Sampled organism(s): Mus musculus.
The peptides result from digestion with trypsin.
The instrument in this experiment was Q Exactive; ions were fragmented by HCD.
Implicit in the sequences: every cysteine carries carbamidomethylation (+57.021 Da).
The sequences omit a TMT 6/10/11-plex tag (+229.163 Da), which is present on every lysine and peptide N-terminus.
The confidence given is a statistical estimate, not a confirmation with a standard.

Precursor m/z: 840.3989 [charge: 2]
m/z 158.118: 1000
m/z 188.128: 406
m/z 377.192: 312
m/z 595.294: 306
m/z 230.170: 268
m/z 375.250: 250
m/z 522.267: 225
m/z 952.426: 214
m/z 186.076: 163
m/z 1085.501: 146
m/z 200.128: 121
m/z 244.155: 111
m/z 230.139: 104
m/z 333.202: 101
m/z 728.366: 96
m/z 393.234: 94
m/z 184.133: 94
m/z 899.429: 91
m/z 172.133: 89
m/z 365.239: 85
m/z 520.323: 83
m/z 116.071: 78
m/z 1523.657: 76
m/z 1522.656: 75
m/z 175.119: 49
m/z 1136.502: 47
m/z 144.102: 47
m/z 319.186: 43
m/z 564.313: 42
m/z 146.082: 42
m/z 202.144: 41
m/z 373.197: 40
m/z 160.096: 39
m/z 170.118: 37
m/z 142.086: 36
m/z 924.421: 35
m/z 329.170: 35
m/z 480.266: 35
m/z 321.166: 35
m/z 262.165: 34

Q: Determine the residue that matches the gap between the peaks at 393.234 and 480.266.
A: The gap is 87.032, which matches serine (S), residue mass 87.032.

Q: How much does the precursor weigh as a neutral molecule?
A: That works out to 1678.783 Da: (m/z − 1.00728) × 2.

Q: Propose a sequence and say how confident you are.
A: YSDGEGNPSPSQGR
Chance of being right: 99%
Alternative assignments: none found

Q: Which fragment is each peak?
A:
175.119,y1+
230.170,tag ion
365.239,a1+
393.234,b1+
480.266,b2+
595.294,b3+
728.366,y7+
899.429,y9+
924.421,a7+
952.426,b7+
1085.501,y11+
1136.502,b9+